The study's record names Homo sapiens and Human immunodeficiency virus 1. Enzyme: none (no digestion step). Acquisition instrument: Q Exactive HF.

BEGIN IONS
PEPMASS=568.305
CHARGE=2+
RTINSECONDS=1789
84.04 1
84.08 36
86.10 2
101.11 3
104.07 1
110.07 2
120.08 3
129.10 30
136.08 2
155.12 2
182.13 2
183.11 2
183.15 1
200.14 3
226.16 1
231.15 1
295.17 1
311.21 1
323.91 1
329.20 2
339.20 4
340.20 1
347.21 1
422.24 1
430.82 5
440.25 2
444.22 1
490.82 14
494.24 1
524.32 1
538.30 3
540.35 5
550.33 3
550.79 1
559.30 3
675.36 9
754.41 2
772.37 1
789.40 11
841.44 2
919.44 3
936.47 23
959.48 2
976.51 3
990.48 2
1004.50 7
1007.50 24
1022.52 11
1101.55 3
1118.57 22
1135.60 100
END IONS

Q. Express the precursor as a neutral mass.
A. That works out to 1134.595 Da: (m/z − 1.00728) × 2.

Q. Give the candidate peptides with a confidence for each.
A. KAFNHRSYL
How sure: 0.99
Also possible: none

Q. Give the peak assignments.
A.
295.17 → y_2
538.30 → y_4
675.36 → y_5
789.40 → y_6
936.47 → y_7
1007.50 → y_8
200.14 → b_2
347.21 → b_3
754.41 → b_6
841.44 → b_7
772.37 → y_6-NH3
919.44 → y_7-NH3
990.48 → y_8-NH3
182.13 → b_2-H2O
183.11 → b_2-NH3
329.20 → b_3-H2O
444.22 → b_4-NH3
494.24 → b_8-NH3^2
101.11 → a_1
559.30 → precursor-H2O^2
1135.60 → precursor
84.08 → imm. K-NH3
86.10 → imm. L/I
110.07 → imm. H
120.08 → imm. F
136.08 → imm. Y

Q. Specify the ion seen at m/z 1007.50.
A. m/z 1007.50 is labelled y_8, which refers to the last 8 residues (AFNHRSYL), charge 1+.

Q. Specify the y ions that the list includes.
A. y2, y4, y5, y6, y7 and y8.

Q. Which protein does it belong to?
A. Zinc finger protein 805 (ZNF805, Q5CZA5, Homo sapiens), residues 406 to 414; the same sequence is also encoded elsewhere (other genes: 1).

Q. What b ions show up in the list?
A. b2, b3, b6 and b7.